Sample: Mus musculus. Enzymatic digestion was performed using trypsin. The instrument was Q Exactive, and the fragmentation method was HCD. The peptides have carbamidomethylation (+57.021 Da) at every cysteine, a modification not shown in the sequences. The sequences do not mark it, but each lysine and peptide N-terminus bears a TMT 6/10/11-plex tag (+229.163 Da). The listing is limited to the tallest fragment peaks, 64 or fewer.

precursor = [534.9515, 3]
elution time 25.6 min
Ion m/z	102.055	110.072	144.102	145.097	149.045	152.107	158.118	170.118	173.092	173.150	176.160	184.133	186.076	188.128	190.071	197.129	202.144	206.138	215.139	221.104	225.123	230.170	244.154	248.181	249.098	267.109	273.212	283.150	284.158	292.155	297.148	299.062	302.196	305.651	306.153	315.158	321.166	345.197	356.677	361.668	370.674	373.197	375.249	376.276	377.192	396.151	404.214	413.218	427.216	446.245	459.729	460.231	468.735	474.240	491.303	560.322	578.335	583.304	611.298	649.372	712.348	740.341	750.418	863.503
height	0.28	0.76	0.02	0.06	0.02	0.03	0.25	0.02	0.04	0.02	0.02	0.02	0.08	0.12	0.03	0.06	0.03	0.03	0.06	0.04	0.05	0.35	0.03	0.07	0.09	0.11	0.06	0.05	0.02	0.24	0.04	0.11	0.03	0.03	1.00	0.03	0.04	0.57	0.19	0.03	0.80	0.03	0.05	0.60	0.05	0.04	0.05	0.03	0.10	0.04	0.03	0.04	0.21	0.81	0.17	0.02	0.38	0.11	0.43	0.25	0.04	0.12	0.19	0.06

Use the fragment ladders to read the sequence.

The precursor m/z of 534.9515 at charge 3+ translates to a neutral mass of 1601.833 Da.

y series, read from the C-terminus, beginning at water plus a proton (19.018):
y1 376.276: +357.258 = K(+229.16)
y2 491.303: +115.027 = D
y3 578.335: +87.032 = S
y4 649.372: +71.037 = A
y5 750.418: +101.046 = T
y6 863.503: +113.085 = L/I
End of the y ladder to MH+: 739.34 = a gap, left open

In the b series, reading runs from the N-terminus and begins at a proton (1.007):
b1 345.197: +344.190 = perhaps D, after taking off the terminal +229.16
b2 474.240: +129.043 = E
b3 611.298: +137.058 = H
b4 740.341: +129.043 = E

Reading, N- to C-terminus: (344.190 Da)EHELTASDK (unresolved stretches are given as masses). Any L could be I.

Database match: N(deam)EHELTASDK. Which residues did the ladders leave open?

The gap of 344.190 is (tmt)-N(deam), calculated 344.190.
Peptide mass: 1601.830 Da (calculated).

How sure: 99%
What each peak is: y(1) = 376.276, y(2) = 491.303, y(3) = 578.335, y(4) = 649.372, y(5) = 750.418, y(6) = 863.503, b(1) = 345.197, b(2) = 474.240, b(3) = 611.298, b(3)²⁺ = 306.153, b(4) = 740.341, b(4)²⁺ = 370.674, b(5)²⁺ = 427.216, y(3)-H2O = 560.322, b(3)-H2O²⁺ = 297.148, b(4)-H2O²⁺ = 361.668, b(6)-H2O²⁺ = 468.735, a(2) = 446.245, a(3) = 583.304, a(4) = 712.348, int. TA-CO = 145.097, int. TA = 173.092, int. LT-H2O = 197.129, int. LT = 215.139, int. EH-H2O = 249.098, int. EH = 267.109, int. EHE = 396.151, imm. E = 102.055, imm. H = 110.072, intact tag = 230.170